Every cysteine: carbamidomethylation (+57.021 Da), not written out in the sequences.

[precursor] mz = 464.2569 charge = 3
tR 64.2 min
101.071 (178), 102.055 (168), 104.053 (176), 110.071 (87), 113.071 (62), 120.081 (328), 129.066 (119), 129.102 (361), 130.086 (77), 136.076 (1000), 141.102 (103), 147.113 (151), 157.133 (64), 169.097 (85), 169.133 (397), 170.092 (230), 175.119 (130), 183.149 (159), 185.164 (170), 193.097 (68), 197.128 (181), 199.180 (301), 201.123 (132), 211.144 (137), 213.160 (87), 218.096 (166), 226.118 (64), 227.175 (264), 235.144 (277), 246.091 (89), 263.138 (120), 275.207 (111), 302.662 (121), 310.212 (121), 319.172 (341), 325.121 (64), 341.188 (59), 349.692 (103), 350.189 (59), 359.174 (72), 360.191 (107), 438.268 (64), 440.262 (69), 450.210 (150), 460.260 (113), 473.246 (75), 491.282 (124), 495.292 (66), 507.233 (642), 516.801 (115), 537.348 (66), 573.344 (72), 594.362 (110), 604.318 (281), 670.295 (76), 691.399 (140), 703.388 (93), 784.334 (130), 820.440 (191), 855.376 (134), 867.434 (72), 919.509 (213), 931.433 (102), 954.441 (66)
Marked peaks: y1 (147.11); y2 (275.21); y4 (491.28); y6 (691.40); y7 (820.44); y8 (919.51); y8^2 (460.26); y9^2 (516.80); y10^2 (573.34); b2 (246.09); b3 (359.17); y1-H2O (129.10); y1-NH3 (130.09); a2 (218.10); immonium E (102.06); immonium M (104.05)
Proposed sequence: NMLIVESLTDKK
Probability: 99%
Close rivals: none close
Monoisotopic mass: 1389.7538 Da; Error: -3.5 ppm; Intensity explained: 23%; Stretches of unproven order: N1-M2, S7-L8, T9-D10
Likely interfering peptide: GAPIVVAGGYGMGSR (3+), giving b2 (129.07); y1 (175.12); b3 (226.12); y3 (319.17); b5 (438.27); y4 (450.21); y5 (507.23); y6 (670.30); y9 (855.38); y10 (954.44)

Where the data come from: The proteins had been digested by trypsin. Recorded with HCD fragmentation (instrument: Orbitrap Exploris 480).